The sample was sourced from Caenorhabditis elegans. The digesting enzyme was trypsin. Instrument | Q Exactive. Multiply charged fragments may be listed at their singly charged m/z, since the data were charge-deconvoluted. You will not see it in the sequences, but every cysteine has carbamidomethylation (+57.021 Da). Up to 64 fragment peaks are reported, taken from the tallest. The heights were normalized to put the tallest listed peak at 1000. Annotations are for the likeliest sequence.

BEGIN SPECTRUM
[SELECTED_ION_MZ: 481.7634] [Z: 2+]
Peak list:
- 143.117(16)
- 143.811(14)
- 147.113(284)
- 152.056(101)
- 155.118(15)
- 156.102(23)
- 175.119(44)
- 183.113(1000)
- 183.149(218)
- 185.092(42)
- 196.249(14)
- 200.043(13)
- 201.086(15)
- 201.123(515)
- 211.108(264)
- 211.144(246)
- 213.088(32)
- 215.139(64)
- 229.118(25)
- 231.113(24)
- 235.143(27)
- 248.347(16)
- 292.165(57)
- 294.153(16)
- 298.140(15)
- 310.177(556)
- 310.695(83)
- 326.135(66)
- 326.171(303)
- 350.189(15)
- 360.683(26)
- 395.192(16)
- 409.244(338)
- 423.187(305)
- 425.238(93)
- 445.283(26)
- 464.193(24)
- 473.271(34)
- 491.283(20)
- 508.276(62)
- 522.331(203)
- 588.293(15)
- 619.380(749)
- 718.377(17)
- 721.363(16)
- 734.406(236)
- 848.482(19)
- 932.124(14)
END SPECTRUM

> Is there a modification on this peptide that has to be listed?
No, none.

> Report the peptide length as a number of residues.
Residue count: 8.

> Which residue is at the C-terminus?
The residue is lysine (K).

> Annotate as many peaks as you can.
y1 +K	147.113
y2 +Y	310.177
y3 +V	409.244
y4 +L	522.331
y5 +P	619.380
y6 +D	734.406
b2 +EV	229.118
y2-H2O	292.165
b2-H2O	211.108
b3-H2O	326.135
b4-H2O	423.187
a2	201.123
int PL-CO	183.149
int DP-CO	185.092
int PL	211.144
int DP	213.088
int DPL	326.171
int VDPL	425.238

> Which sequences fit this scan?
EVDPLVYK
Match confidence: 99%

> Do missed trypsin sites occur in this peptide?
The peptide contains none.

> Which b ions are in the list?
b2.

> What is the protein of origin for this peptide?
Probable 26S proteasome regulatory subunit 10B (rpt-4, O17071), residues 131 to 138.

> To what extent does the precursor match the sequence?
The m/z calculates to 481.7633, so the error is +0.2 ppm.